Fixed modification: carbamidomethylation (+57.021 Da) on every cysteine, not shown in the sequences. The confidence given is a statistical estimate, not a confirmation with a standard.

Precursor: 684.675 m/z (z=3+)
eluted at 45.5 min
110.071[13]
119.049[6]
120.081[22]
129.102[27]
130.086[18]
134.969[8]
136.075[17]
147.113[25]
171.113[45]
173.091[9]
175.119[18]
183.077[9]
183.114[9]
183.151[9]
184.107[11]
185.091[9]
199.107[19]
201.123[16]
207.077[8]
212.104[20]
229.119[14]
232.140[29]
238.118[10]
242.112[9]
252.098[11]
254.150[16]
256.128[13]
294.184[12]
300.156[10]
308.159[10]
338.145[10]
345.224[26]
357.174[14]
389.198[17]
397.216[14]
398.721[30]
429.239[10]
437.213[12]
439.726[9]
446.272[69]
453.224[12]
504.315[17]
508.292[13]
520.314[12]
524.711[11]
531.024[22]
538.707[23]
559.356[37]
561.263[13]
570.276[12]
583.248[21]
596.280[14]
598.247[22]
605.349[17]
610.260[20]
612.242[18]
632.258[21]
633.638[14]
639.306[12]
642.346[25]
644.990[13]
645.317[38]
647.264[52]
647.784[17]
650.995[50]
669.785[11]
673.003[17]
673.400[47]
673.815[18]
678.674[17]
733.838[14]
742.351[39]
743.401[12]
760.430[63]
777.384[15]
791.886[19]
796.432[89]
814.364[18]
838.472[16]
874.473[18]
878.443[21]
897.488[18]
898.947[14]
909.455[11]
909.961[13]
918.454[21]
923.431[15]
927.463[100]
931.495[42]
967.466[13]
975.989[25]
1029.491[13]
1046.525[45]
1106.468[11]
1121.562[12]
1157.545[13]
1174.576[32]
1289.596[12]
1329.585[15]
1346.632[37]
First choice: TPGTIVHGN[Deamidated]QDGNSNLTIGR (90%); else TPGTLVHGN[Deamidated]QDGNSNLTIGR (10%)
I/L variants: identical fragment masses.
Modified residues: deamidation on N9
Molecular formula: C84H138N28O32
Calculated monoisotopic mass: 2051.0032 Da
Explained intensity: 51%
Bond coverage: 19 of 19
Peak labels under the best match:
  175.119 y1 +R
  232.140 y2 +G
  345.224 y3 +I
  446.272 y4 +T
  559.356 y5 +L
  673.400 y6 +N
  760.430 y7 +S
  874.473 y8 +N
  931.495 y9 +G
  1046.525 y10 +D
  1174.576 y11 +Q
  1289.596 y12 +N[Deamidated]
  645.317 y12^2
  1346.632 y13 +G
  673.815 y13^2
  742.351 y14^2 +H
  791.886 y15^2 +V
  898.947 y17^2 +TI
  927.463 y18^2 +G
  975.989 y19^2 +P
  650.995 y19^3
  199.107 b2 +TP
  256.128 b3 +G
  357.174 b4 +T
  878.443 b9
  439.726 b9^2
  561.263 b11^2 +QD
  429.239 y4-NH3
  743.401 y7-NH3
  1029.491 y10-NH3
  1157.545 y11-NH3
  1329.585 y13-NH3
  733.838 y14-NH3^2
  918.454 y18-H2O^2
  967.466 y19-NH3^2
  238.118 b3-H2O
  171.113 a2
  678.674 precursor-H2O^3
  110.071 Imm-H

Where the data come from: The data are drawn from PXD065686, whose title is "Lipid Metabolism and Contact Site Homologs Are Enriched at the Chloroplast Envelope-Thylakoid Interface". The sample under study is from Lathyrus oleraceus. Conditions of this sample: material: chloroplast membrane fraction; extract: sucrose gradient membrane fraction, in-gel tryptic digest. Proteolysis: trypsin. The data come from Orbitrap Eclipse.